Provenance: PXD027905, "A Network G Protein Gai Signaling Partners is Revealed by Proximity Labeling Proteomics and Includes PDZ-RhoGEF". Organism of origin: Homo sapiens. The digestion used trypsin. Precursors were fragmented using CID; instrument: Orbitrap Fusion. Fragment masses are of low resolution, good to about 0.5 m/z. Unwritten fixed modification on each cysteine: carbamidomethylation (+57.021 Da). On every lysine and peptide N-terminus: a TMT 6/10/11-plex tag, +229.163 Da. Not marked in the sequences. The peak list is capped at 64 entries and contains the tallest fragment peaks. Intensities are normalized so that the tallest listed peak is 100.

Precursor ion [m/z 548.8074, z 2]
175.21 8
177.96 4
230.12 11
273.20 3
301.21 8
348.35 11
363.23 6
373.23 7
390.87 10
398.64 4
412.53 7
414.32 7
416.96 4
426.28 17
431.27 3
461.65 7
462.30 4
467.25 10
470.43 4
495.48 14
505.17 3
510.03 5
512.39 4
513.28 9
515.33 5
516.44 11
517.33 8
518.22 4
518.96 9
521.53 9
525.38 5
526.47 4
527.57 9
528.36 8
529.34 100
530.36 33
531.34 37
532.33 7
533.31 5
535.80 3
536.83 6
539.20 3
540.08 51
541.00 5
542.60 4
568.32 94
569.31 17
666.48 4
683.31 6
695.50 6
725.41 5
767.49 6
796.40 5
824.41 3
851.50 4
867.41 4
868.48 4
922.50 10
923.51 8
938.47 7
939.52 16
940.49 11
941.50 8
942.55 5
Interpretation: ALDHNAAR
Conf.: almost certain
Molecular formula: C43[13C]4H78N15[15N]O14
Calculated monoisotopic mass: 1095.5988 Da
Precursor error: +1.3 ppm
Backbone bonds with an ion: 7 of 7
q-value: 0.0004
Protein's organism: Homo sapiens
Residues whose order the peaks leave open: none
Labelled peaks:
y1 175.21
y4 431.27
y5 568.32
y6 683.31
y7 796.40
b1 301.21
b2 414.32
b3 529.34
b4 666.48
b5^2 390.87
b6 851.50
b6^2 426.28
b7 922.50
a1 273.20
p-H2O^2 540.08
b3+i 530.36
y5+i 569.31